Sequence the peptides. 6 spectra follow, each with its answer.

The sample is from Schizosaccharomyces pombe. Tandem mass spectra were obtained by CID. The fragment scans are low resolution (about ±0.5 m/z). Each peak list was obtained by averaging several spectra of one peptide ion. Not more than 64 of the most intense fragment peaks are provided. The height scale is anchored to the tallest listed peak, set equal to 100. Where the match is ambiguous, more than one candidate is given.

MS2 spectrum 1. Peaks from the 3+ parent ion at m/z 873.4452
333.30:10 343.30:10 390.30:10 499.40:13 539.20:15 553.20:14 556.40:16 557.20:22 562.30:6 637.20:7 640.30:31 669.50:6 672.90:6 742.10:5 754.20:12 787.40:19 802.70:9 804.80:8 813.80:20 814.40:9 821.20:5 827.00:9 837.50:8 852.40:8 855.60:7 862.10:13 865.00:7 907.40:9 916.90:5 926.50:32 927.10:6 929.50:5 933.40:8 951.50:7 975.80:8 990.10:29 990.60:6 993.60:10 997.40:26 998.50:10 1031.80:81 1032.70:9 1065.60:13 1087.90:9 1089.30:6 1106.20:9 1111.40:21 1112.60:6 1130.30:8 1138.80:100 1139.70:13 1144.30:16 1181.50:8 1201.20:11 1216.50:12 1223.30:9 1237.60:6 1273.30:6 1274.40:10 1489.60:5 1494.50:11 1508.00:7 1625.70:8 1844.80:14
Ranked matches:
1. DAGVTIPIILMGYYNPIFSYGDAK [99%]
Matched peaks:
mz,ion
333.30,y(3)+
343.30,b(4)+
390.30,y(4)+
499.40,y(9)++
539.20,b(6)-H2O+
553.20,y(5)+
556.40,y(10)++
557.20,b(6)+
640.30,y(6)+
672.90,b(13)++
754.20,b(14)++
787.40,y(7)+
813.80,y(14)++
852.40,a(9)+
907.40,b(17)-H2O++
926.50,y(16)++
990.10,b(18)++
993.60,b(10)+
997.40,y(9)+
998.50,y(9)+ M+1
1031.80,y(18)++
1087.90,y(19)++
1106.20,b(20)-H2O++
1111.40,y(10)+
1112.60,y(10)+ M+1
1138.80,y(20)++
1181.50,b(12)+
1201.20,b(22)++
1216.50,y(22)++
1274.40,y(11)+
1489.60,b(14)-H2O+
1494.50,y(13)+
1625.70,y(14)+

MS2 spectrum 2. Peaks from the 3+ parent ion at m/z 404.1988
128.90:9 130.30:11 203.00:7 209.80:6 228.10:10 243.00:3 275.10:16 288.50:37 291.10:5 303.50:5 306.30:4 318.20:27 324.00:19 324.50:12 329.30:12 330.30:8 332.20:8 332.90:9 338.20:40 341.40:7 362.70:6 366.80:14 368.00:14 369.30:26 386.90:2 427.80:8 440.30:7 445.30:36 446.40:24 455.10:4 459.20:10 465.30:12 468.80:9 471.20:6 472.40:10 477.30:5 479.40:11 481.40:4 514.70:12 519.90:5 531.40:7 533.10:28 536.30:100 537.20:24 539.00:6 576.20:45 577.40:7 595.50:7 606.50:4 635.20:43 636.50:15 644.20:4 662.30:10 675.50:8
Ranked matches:
1. HHGIMVGM[Oxidation]GQK [99%]
Matched peaks:
mz,ion
275.10,y(2)+ or b(2)+
288.50,b(5)++
318.20,y(6)++
329.30,b(6)-H2O++
338.20,b(6)++
366.80,b(7)++
445.30,b(4)+
468.80,b(9)++ or y(9)++
479.40,y(4)+
533.10,b(10)++
536.30,y(5)+
576.20,b(5)+
635.20,y(6)+
675.50,b(6)+

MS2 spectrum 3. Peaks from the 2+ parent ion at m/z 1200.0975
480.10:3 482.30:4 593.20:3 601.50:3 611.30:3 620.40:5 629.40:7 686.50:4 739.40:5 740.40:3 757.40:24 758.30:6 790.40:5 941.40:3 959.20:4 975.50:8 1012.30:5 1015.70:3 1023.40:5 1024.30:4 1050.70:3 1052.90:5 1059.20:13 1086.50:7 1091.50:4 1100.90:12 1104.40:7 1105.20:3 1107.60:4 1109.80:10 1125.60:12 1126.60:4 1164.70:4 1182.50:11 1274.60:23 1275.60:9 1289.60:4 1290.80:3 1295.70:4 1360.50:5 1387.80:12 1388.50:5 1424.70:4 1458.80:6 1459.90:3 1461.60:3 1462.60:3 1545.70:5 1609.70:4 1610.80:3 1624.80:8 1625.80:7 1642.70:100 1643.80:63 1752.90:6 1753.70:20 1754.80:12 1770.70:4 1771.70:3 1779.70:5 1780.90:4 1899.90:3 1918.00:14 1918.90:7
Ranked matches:
1. APEALFQPSALGLENAGIHEATY [99%]
Matched peaks:
mz,ion
482.30,b(5)+
601.50,a(6)+
611.30,b(6)-H2O+
620.40,y(5)+
629.40,b(6)+
739.40,b(7)-H2O+
757.40,b(7)+
758.30,b(7)+ M+1
790.40,y(7)+
941.40,b(9)+
975.50,y(9)+
1059.20,b(21)++
1086.50,y(10)-H2O+
1104.40,y(10)+
1107.60,b(11)-H2O+
1109.80,b(22)++
1125.60,b(11)+
1126.60,b(11)+ M+1
1182.50,b(12)+
1274.60,y(12)+
1275.60,y(12)+ M+1
1295.70,b(13)+
1387.80,y(13)+
1424.70,b(14)+
1458.80,y(14)+
1459.90,y(14)+ M+1
1545.70,y(15)+
1609.70,b(16)+
1610.80,b(16)+ M+1
1624.80,y(16)-H2O+
1642.70,y(16)+
1643.80,y(16)+ M+1
1752.90,y(17)-H2O+
1918.00,y(18)+
1918.90,y(18)+ M+1

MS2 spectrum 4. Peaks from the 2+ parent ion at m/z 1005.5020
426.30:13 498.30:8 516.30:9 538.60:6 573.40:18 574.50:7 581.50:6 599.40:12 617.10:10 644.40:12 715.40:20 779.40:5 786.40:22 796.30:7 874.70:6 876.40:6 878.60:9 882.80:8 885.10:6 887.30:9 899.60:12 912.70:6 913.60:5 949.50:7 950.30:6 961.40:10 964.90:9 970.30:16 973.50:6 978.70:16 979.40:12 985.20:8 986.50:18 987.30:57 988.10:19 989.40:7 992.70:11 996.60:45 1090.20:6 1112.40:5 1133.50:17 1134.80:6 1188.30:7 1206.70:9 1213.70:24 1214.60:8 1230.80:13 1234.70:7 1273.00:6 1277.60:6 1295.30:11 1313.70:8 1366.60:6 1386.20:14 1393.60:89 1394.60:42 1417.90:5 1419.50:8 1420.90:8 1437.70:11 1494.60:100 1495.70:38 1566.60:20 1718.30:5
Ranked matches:
1. ELSSVTPYFSIAAAFGNVH [99%]
Matched peaks:
mz,ion
426.30,y(4)+
498.30,b(5)-H2O+
516.30,b(5)+
573.40,y(5)+
574.50,y(5)+ M+1
599.40,b(6)-H2O+
617.10,b(6)+
644.40,y(6)+
715.40,y(7)+
786.40,y(8)+
899.60,y(9)+
986.50,y(10)+
996.60,parent-H2O++
1133.50,y(11)+
1206.70,b(11)-H2O+
1277.60,b(12)-H2O+
1366.60,b(13)+
1393.60,y(13)+
1394.60,y(13)+ M+1
1437.70,b(14)+
1494.60,y(14)+
1495.70,y(14)+ M+1

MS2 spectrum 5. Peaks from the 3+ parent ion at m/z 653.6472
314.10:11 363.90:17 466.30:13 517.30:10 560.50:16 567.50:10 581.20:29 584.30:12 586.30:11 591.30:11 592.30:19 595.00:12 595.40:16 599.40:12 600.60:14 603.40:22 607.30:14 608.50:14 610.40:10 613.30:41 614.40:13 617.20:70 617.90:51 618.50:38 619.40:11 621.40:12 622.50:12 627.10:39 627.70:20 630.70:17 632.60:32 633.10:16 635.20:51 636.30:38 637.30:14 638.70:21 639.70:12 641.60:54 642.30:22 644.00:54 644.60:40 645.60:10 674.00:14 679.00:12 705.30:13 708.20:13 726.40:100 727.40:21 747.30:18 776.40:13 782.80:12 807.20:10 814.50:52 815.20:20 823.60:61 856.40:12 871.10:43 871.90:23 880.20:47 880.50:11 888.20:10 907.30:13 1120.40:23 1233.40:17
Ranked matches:
1. AELPFM[Oxidation]ATENIIM[Oxidation]AM[Oxidation]TK [99%]
Matched peaks:
mz,ion
314.10,b(3)+
363.90,y(6)++
466.30,y(4)+
592.30,y(10)++
613.30,y(5)+
614.40,y(5)+ M+1
617.20,b(11)++
627.70,y(11)++
674.00,b(12)++
705.30,b(6)+
726.40,y(6)+
727.40,y(6)+ M+1
747.30,b(13)++
776.40,b(7)+
782.80,b(14)++
823.60,y(14)++
856.40,b(15)++
880.20,y(15)++
907.30,b(16)++
1120.40,b(10)+

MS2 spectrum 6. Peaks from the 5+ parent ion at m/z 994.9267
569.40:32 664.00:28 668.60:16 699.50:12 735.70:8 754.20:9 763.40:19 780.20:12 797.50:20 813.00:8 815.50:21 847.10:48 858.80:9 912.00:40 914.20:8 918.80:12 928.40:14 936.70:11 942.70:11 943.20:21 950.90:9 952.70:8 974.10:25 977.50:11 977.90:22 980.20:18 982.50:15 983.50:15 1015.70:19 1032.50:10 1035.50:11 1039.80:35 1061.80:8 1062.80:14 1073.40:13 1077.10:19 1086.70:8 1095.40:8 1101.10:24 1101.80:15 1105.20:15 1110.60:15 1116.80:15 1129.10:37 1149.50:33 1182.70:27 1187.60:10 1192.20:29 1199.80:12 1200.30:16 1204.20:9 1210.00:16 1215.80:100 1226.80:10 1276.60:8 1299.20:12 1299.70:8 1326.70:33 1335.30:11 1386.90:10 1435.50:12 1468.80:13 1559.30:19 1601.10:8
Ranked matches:
1. FIPELINC[Carbamidomethyl]IAHPEEVPETIHSLGATTFVTEVQAPTLSIM[Oxidation]VPLLAR [90%]
Matched peaks:
mz,ion
569.40,y(5)+
664.00,y(12)++
668.60,y(6)+
699.50,y(13)++
797.50,y(7)-H2O+
813.00,y(15)++
815.50,y(7)+
928.40,y(8)+ or y(17)++
977.90,y(18)++
1015.70,y(9)+
1039.80,b(28)+++
1149.50,b(31)+++
1187.60,y(22)++
1192.20,b(32)+++
1299.20,b(23)++
1326.70,y(12)+